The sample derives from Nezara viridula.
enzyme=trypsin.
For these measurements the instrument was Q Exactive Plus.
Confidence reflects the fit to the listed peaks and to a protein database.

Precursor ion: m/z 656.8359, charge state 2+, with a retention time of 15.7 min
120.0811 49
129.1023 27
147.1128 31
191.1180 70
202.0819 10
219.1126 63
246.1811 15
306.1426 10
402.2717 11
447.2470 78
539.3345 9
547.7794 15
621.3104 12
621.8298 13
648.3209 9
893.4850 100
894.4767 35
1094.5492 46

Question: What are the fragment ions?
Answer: 147.1128 y(1) +K | 246.1811 y(2) +V | 402.2717 y(4) +GV | 539.3345 y(5) +H | 893.4850 y(8) +PQE | 447.2470 y(8)^2+ | 1094.5492 y(10) +SN | 547.7794 y(10)^2+ | 621.3104 y(11)^2+ +F | 219.1126 b(2) +AF | 306.1426 b(3) +S | 129.1023 y(1)-18 | 191.1180 a(2) | 648.3209 parent-17^2+ | 202.0819 int(SN) | 120.0811 imm(F)

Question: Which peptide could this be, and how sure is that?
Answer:
1. AFSNPQEHGVVK 99%

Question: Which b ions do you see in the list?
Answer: b2 and b3.

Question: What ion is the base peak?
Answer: The ion observed at m/z 893.4850 is y(8). It represents the last 8 residues (PQEHGVVK), charge 1+.

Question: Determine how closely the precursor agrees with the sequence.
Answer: Compared with the calculated m/z (656.8359), the error amounts to +0.1 ppm.